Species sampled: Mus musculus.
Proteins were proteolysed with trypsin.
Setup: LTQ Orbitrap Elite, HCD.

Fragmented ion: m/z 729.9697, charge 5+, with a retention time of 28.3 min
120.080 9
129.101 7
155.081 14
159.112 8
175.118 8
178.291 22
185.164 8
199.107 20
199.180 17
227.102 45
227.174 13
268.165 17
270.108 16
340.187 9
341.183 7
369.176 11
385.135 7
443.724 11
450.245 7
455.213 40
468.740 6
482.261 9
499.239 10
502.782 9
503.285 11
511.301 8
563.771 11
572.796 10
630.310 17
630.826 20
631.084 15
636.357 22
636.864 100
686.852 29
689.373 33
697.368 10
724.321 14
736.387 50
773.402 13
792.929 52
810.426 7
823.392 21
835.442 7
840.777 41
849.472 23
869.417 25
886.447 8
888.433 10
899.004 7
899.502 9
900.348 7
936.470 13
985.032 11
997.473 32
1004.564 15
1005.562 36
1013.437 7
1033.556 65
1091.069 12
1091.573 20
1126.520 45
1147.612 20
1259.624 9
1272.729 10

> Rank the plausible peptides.
ILFHGEGDQEPELDPGDVIIVLDQKDHSVFQR
ID confidence: almost certain
Not ruled out: none

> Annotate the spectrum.
m/z 175.12: y1 +R
m/z 450.25: y3 +FQ
m/z 773.40: y6 +HSV
m/z 888.43: y7 +D
m/z 572.80: y9²⁺ +QK
m/z 1259.62: y10 +D
m/z 630.31: y10²⁺
m/z 686.85: y11²⁺ +L
m/z 736.39: y12²⁺ +V
m/z 792.93: y13²⁺ +I
m/z 849.47: y14²⁺ +I
m/z 899.00: y15²⁺ +V
m/z 985.03: y17²⁺ +GD
m/z 1033.56: y18²⁺ +P
m/z 689.37: y18³⁺
m/z 1091.07: y19²⁺ +D
m/z 1147.61: y20²⁺ +L
m/z 840.78: y22³⁺ +PE
m/z 227.17: b2 +IL
m/z 511.30: b4 +FH
m/z 697.37: b6 +GE
m/z 869.42: b8 +GD
m/z 997.47: b9 +Q
m/z 499.24: b9²⁺
m/z 1126.52: b10 +E
m/z 340.19: b6-H2O²⁺
m/z 199.18: a2
m/z 155.08: int(PG)
m/z 199.11: int(EP-CO)
m/z 227.10: int(EP)
m/z 270.11: int(DPG)
m/z 369.18: int(PGDV)
m/z 385.14: int(DPGD)
m/z 455.21: int(PELD)
m/z 482.26: int(PGDVI)
m/z 120.08: F immonium
m/z 899.50: y15²⁺+i
m/z 1091.57: y19²⁺+i